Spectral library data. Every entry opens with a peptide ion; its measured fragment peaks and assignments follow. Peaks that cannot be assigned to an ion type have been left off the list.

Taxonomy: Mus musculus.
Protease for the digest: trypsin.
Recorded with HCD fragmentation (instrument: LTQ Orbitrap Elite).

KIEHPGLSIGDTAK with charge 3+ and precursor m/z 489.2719
127.086	5	PG-CO internal
129.102	22	y1-H2O
130.086	5	y1-NH3
147.113	15	y1
155.081	11	PG internal
201.124	4	y2-NH3
218.151	4	y2
254.648	4	b4 2+
267.109	11	EH internal
268.165	8	PGL internal
319.198	20	y3
323.173	13	b6-NH3 2+
331.686	21	b6 2+
379.716	7	b7-NH3 2+
380.194	8	IEH internal
388.228	24	b7 2+
422.737	8	b8-H2O 2+
431.745	8	b8 2+
434.224	4	y4
470.761	11	y10-H2O 2+
471.257	4	y10-NH3 2+
479.766	100	y10 2+
483.269	8	precursor-H2O 3+
483.599	65	precursor-NH3 3+
491.253	42	y5
508.290	55	b4
548.290	6	y11 2+
565.800	4	b11-NH3 2+
574.309	10	b11 2+
604.331	15	y6
612.813	8	y12 2+
624.840	4	b12 2+
662.363	7	b6
669.360	30	y13 2+
691.365	43	y7
804.449	14	y8
861.472	19	y9
958.525	15	y10
How sure: secure

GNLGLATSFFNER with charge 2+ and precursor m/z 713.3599
172.071	30	b2
325.152	36	b4-NH3
438.232	24	b5-NH3
455.261	21	b5
509.275	31	b6-NH3
696.361	35	b8-H2O
799.374	53	y6
900.421	97	y7
971.455	100	y8
1084.536	30	y9
1141.564	59	y10
How sure: secure

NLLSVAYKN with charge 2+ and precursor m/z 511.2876
200.139	100	a2
228.134	55	b2
258.144	12	SVA internal
261.156	40	y2
323.208	7	b3-H2O
324.192	5	b3-NH3
341.219	54	b3
410.241	6	b4-H2O
424.219	42	y3
428.250	8	b4
495.257	31	y4
594.326	14	y5
681.357	37	y6
794.440	32	y7
How sure: secure